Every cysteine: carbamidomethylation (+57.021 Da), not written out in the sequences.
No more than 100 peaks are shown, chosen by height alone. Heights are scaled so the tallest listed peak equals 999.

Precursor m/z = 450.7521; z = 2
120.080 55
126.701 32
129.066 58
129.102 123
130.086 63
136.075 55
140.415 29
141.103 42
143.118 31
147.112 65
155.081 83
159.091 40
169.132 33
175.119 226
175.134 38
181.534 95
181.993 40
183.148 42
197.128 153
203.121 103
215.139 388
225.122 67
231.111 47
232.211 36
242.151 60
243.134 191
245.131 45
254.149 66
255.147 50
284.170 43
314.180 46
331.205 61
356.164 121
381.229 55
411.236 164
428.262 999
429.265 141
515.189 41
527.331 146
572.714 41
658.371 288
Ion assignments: 175.119 [y(1) +R], 331.205 [y(3) +GV], 428.262 [y(4) +P], 527.331 [y(5) +V], 658.371 [y(6) +M], 243.134 [b(2) +EL], 314.180 [y(3)-NH3], 411.236 [y(4)-NH3], 225.122 [b(2)-H2O], 356.164 [b(3)-H2O], 215.139 [a(2)], 155.081 [int(PG)], 169.132 [int(VP-CO)], 197.128 [int(VP)], 245.131 [int(LM)], 254.149 [int(VPG)], 429.265 [y(4) 13C]
Proposed peptide: ELMVPGVR
Confidence: confident, 99%
Error: -0.3 ppm
Share of listed intensity explained: 71%
Cleavages seen: 5 of 7
Precursor neutral mass: 899.490 Da

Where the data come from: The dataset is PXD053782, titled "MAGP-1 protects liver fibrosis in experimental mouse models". Origin (species): Mus musculus. The study asks how loss of the microfibril protein MFAP-2 affects the extracellular matrix in fibrotic mouse liver. Livers from Mfap2 knockout mice and wild-type littermates, both given carbon tetrachloride (CCl4) for 8 weeks, were decellularized, and the insoluble matrisome of the scaffolds was compared by label-free proteomics. Sample details: material: liver extracellular matrix scaffold; genotype: wild type (Mfap2+/+ littermate); treatment: carbon tetrachloride (CCl4) injection; time: 8 weeks of CCl4; extract: decellularized insoluble matrix, in-solution digest. Digestion of the proteins employed trypsin. The peptide ions were fragmented by HCD; the mass spectrometer was LTQ Orbitrap Elite.